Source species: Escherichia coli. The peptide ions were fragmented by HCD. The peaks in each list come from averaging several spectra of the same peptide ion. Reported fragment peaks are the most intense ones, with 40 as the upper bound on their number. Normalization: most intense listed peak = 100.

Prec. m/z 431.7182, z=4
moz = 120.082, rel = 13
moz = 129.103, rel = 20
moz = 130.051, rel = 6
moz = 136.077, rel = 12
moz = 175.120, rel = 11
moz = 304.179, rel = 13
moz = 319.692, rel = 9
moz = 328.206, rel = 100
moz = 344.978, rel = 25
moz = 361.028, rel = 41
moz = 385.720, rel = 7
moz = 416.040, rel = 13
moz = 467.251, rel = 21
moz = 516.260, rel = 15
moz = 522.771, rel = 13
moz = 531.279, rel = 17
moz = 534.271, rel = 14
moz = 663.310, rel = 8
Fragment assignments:
175.120 y1
328.206 y5^2+
385.720 y6^2+
467.251 y7^2+
531.279 y8^2+
304.179 b2
534.271 b4
663.310 b5
319.692 y5-NH3^2+
522.771 y8-NH3^2+
516.260 b4-H2O
120.082 immonium F
136.077 immonium Y
Ranked matches: {"RFETEQYDPQRVR": "firm"}
Modifications: none | Chemical formula: C74H114N24O24 | Intensity explained: 71% | Bond coverage: 7 of 12 | Stretches of unproven order: R1-F2, E3-T4, P9-V12